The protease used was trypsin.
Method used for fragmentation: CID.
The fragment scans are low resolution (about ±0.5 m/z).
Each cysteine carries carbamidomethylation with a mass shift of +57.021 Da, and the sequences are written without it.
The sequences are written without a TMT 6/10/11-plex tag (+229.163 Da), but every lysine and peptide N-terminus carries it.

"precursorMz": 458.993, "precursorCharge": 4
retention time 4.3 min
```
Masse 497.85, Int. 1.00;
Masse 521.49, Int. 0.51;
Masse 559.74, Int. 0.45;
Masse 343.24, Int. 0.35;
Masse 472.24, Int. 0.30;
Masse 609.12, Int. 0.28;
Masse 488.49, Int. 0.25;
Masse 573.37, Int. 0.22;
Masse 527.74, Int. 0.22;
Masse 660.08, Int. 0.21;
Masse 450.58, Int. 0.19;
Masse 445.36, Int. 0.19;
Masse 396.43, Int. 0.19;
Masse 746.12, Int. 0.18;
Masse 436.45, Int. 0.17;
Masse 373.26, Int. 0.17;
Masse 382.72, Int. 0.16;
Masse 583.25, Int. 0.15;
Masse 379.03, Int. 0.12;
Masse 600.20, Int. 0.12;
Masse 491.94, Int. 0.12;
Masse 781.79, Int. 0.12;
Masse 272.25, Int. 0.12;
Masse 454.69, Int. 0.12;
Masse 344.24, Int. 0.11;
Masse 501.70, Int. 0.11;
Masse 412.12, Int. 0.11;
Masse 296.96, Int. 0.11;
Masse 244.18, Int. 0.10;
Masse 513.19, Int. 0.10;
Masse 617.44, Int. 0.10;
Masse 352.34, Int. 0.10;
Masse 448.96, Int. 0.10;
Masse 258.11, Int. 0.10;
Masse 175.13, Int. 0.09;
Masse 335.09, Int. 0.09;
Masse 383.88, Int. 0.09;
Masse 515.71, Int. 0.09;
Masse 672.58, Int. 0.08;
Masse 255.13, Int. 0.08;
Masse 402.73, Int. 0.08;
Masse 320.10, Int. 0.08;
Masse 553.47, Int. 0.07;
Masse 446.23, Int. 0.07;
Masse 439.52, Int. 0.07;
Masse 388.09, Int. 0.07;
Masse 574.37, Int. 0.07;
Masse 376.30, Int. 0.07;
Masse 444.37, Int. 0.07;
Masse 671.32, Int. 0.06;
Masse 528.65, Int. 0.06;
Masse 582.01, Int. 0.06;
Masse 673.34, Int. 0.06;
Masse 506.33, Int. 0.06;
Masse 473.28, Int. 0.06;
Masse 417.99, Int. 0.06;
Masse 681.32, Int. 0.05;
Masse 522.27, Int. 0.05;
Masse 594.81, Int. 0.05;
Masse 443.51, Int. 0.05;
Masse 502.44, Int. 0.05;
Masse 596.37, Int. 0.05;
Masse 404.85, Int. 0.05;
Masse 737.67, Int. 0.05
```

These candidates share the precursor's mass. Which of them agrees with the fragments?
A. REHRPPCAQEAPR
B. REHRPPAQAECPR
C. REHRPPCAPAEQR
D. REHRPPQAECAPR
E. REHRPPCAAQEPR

Answer: A (REHRPPCAQEAPR).

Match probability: 99%
Fragment assignments:
175.13: y1
255.13: y2-NH3
272.25: y2
343.24: y3
404.85: b4^2
472.24: y4
473.28: y4 M+1
497.85: b10^3
501.70: b6^2
513.19: y9^2
521.49: b11^3
582.01: b7^2
600.20: y5
617.44: b8^2
660.08: y11^2
671.32: y6
681.32: b9^2
746.12: b10^2
781.79: b11^2